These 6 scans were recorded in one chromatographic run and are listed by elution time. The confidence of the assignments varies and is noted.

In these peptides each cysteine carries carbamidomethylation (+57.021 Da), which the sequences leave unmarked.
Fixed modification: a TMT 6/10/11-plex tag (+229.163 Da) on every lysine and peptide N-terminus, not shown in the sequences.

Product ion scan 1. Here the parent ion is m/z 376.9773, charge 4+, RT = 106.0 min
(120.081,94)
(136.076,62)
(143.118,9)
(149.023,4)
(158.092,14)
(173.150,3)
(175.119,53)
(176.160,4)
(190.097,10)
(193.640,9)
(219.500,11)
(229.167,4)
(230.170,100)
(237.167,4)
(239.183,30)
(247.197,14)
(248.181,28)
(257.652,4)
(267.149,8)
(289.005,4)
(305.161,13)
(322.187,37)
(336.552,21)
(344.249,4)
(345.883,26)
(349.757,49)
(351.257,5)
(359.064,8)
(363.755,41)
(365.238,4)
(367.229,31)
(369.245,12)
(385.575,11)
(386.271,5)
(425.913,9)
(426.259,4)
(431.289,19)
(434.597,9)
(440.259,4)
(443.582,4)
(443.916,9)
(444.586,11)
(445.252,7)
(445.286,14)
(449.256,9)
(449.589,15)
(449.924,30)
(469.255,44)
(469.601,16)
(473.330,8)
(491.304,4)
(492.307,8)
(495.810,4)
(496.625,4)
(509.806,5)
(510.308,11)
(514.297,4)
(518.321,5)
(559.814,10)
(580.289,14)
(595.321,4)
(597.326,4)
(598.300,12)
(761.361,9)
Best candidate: RKYEFFR as its M+1 isotope, 99%
Modifications: only the fixed ones | Intensity explained: 55% | Protein match: E3 ubiquitin-protein ligase NEDD4 (NEDD4, P46934)
Ions assigned:
230.170: whole tag
120.081: immonium F
136.076: immonium Y
175.119: y1
469.255: y3
363.755: b2-NH3 2+
322.187: y2
345.883: b4 3+
158.092: y1-NH3
445.286: b3-NH3 2+
580.289: y4-H2O
305.161: y2-NH3
598.300: y4
510.308: b4-NH3 2+ iso1
559.814: y6 2+
761.361: y5
193.640: b1 2+
518.321: b4 2+
386.271: b1
509.806: b4-NH3 2+

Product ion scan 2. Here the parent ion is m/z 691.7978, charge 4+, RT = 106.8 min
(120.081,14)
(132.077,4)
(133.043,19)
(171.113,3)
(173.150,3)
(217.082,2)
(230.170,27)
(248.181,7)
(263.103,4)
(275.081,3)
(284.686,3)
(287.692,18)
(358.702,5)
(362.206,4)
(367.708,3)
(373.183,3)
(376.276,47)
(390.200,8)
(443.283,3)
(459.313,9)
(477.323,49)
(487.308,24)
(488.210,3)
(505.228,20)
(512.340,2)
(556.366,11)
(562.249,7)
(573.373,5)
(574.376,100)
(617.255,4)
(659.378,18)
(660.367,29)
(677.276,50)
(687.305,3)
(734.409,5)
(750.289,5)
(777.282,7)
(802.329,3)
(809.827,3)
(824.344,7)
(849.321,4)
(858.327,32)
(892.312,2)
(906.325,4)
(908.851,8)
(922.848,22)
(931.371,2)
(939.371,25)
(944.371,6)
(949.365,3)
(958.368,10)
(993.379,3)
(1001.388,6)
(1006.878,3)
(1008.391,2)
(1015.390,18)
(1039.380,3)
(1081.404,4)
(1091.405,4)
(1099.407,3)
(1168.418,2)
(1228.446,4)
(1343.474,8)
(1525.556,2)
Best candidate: CDGDFDCEDRTDEANCPTK as its M+1 isotope, 99%
Modifications: only the fixed ones | Intensity explained: 77% | Protein match: Basement membrane-specific heparan sulfate proteoglycan core protein (HSPG2, P98160)
Ions assigned:
574.376: y3
677.276: b4
477.323: y2
376.276: y1
858.327: b12 2+
230.170: whole tag
939.371: b6
922.848: b13 2+
505.228: b2
133.043: immonium C(cam)
287.692: y3 2+
1015.390: b15 2+
120.081: immonium F
556.366: y3-H2O
958.368: b14 2+
459.313: y2-H2O
1343.474: b9
390.200: b1
824.344: b5
562.249: b3
358.702: y4-H2O 2+
734.409: y4
750.289: b10 2+
263.103: internal DF
849.321: b12-H2O 2+
1228.446: b8
362.206: a1
373.183: internal DRT
488.210: internal DRTD
1099.407: b7
1006.878: b15-NH3 2+
367.708: y4 2+
275.081: internal NC
949.365: b14-H2O 2+
217.082: internal TD

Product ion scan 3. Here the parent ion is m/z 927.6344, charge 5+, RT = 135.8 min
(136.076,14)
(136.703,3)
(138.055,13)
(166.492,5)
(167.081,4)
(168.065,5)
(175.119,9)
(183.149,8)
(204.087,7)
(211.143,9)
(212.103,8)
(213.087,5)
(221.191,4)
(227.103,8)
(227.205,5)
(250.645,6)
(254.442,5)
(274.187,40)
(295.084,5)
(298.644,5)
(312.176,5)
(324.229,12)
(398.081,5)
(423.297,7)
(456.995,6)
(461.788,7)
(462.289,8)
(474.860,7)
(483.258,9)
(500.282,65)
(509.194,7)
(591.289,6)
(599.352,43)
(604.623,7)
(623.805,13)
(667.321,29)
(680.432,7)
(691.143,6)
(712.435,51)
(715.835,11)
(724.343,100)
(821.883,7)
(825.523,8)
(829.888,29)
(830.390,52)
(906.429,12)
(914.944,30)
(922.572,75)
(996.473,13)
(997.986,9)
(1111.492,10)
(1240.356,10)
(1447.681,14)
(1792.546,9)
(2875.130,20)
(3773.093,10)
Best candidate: VRAEGQSCESNPNLGYPCNHVM(+15.99)LSCCEGEEPLIVPEVR as its M+2 isotope, 75% / VRAEGQSCESNPNLGYP(+15.99)CNHVMLSCCEGEEPLIVPEVR as its M+2 isotope, 10%
Protein match: Fibulin-2 (FBLN2, P98095)
Ions assigned, taking the likeliest candidate:
724.343: b11 2+
922.572: y8
500.282: y4
830.390: b13 2+ iso1
712.435: y6
599.352: y5
274.187: y2
914.944: b15 2+
829.888: b13 2+
667.321: b10 2+
136.076: immonium Y
1447.681: b11
623.805: b9 2+
996.473: b16 2+
906.429: b15-NH3 2+
324.229: internal PLI
715.835: b11-NH3 2+
175.119: y1
483.258: y4-NH3
211.143: internal PL
462.289: y8 2+ iso1
212.103: internal NP
825.523: y7
183.149: internal PL-CO
227.103: internal EP
423.297: internal PLIV
461.788: y8 2+
509.194: internal PCNH
250.645: y4 2+

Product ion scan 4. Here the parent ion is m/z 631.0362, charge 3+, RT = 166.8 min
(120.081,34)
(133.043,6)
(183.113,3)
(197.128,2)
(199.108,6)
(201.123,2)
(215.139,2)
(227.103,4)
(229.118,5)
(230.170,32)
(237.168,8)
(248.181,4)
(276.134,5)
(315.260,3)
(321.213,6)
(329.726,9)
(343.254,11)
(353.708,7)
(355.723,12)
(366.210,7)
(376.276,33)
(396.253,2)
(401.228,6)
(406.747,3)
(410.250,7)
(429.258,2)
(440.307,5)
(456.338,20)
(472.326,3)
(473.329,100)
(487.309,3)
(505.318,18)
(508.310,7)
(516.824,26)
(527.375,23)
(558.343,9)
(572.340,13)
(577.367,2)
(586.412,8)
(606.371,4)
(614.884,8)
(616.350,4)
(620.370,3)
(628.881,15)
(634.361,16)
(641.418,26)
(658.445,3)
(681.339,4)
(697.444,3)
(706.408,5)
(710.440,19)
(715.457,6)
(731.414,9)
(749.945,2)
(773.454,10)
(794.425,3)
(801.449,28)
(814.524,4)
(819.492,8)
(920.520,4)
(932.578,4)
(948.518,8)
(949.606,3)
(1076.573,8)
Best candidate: LLANCFQVEIPK as its M+1 isotope, 99%
Modifications: only the fixed ones | Intensity explained: 58% | Protein match: Protein argonaute-3 (AGO3, Q9H9G7)
Ions assigned:
473.329: y2
120.081: immonium F
376.276: y1
230.170: whole tag
801.449: b5
641.418: b4
527.375: b3
456.338: b2
343.254: b1
773.454: a5
1076.573: b7
948.518: b6
237.168: y2 2+
586.412: y3
133.043: immonium C(cam)
715.457: y4
276.134: internal FQ
229.118: internal VE
814.524: y5
920.520: a6
315.260: a1
697.444: y4-H2O
201.123: internal VE-CO

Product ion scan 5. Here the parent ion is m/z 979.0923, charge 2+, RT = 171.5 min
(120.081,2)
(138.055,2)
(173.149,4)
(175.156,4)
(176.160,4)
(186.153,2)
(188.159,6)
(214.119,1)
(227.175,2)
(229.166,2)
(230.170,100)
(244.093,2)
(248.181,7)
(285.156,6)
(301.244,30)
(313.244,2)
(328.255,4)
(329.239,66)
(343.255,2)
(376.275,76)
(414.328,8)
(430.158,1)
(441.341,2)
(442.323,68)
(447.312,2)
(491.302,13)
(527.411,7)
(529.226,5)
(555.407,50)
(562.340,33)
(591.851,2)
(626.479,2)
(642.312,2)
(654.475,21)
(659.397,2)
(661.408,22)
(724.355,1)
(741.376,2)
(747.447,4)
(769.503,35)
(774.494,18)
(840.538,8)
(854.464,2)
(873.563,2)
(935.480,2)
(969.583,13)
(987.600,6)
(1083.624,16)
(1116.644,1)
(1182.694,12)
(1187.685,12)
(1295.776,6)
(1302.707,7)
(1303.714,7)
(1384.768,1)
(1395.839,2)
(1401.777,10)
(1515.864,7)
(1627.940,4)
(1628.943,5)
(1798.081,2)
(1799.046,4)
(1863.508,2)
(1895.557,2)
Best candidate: VIIVDAENVLVADK as its M+1 isotope, 99%
Modifications: only the fixed ones | Intensity explained: 88% | Protein match: Divergent protein kinase domain 2A (DIPK2A, Q8NDZ4)
Ions assigned:
230.170: whole tag
376.275: y1
442.323: b2
329.239: b1
555.407: b3
769.503: b5
562.340: y3
301.244: a1
661.408: y4
654.475: b4
774.494: y5
1083.624: b8
491.302: y2
969.583: b7
1187.685: y9
1182.694: b9
1401.777: y11
840.538: b6
414.328: a2
1303.714: y10 iso1
527.411: a3
1302.707: y10
987.600: y7
1295.776: b10
1628.943: y13 iso1
1627.940: y13
244.093: internal EN
227.175: internal II
626.479: a4
873.563: y6
430.158: internal DAEN
1116.644: y8
214.119: internal NV

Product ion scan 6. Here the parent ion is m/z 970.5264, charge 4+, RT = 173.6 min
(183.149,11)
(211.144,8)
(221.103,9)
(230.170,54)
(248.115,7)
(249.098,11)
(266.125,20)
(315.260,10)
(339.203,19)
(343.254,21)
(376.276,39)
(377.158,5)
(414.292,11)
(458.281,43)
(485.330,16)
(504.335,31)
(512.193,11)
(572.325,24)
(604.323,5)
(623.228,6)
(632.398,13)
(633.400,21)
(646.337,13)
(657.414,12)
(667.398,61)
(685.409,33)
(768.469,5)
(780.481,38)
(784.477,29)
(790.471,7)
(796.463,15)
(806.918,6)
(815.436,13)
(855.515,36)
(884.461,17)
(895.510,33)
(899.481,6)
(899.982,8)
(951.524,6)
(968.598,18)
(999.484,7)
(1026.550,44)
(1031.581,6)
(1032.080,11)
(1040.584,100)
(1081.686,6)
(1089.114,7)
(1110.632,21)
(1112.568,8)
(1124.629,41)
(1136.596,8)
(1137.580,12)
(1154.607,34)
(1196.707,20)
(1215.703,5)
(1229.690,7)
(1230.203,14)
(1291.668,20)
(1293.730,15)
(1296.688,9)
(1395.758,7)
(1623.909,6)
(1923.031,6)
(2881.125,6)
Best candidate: LDNLVAILDINRLGQSDPAPLQHQMDIYQK as its M+2 isotope, 90%
Modifications: only the fixed ones | Intensity explained: 80% | Protein match: Transketolase (TKT, P29401)
Ions assigned:
1040.584: b17 2+
667.398: y3
230.170: whole tag
1026.550: y6
458.281: b2
1124.629: b19 2+
376.276: y1
780.481: y4
855.515: b6
1154.607: y7
685.409: b4
895.510: y5
504.335: y2
784.477: b5
572.325: b3
343.254: b1
266.125: internal QH
1291.668: y8
1196.707: b9
339.203: internal PLQ
968.598: b7
1293.730: b22 2+
815.436: y11 2+
646.337: y8 2+
1137.580: y7-NH3
657.414: a4
1032.080: b17-NH3 2+
512.193: internal HQMD
183.149: internal PL-CO
315.260: a1
211.144: internal PL
899.982: y13 2+ iso1
1136.596: y7-H2O
1229.690: b21 2+
1089.114: b18 2+
790.471: b12 2+
899.481: y13 2+
1031.581: b17-H2O 2+
1081.686: b8
806.918: y11-NH3 2+
604.323: internal PLQHQ

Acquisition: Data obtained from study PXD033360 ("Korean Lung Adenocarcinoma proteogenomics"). The sample was taken from Homo sapiens. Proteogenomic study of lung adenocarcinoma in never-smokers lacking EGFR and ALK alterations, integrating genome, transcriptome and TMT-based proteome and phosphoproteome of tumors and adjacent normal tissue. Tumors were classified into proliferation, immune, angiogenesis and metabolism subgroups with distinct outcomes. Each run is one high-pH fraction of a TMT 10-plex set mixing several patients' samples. Conditions of this sample: material: lung tissue; clinical group: never-smoker lung adenocarcinoma without EGFR or ALK alteration; extract: tryptic peptides, high-pH reversed-phase fraction, global proteome; fraction: 22. Peptides were produced with trypsin as the protease. Acquisition: HCD on Q Exactive.